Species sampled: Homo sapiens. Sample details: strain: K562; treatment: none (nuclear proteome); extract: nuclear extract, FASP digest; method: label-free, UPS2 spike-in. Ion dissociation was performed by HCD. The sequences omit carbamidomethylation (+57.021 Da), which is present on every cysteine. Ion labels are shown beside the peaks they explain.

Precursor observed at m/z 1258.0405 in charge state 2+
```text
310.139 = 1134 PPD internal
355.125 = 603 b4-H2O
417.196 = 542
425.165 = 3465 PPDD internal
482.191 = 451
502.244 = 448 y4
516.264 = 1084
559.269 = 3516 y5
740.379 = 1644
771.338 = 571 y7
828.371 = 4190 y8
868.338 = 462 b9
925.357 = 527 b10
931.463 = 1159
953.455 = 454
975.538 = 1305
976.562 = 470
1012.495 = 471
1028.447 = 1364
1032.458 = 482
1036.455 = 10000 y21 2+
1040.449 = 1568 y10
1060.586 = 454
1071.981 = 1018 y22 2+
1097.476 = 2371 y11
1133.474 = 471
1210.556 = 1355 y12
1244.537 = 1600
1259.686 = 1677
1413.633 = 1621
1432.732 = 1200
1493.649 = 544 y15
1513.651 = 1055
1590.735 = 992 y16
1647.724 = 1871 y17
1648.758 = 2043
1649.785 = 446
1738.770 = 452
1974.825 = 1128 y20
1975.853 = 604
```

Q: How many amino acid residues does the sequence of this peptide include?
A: 26 residues in total.

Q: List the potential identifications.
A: EAGDAPPDDGPPGELGPDGPDGPEEK (high)

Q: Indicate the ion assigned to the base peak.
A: m/z 1036.455 corresponds to y21 2+, i.e. the last 21 residues (PPDDGPPGELGPDGPDGPEEK), charge 2+.

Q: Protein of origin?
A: U1 small nuclear ribonucleoprotein 70 kDa (SNRNP70, P08621), residues 321 to 346.

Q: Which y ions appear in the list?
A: y4, y5, y7, y8, y10, y11, y12, y15, y16, y17, y20, y21 and y22.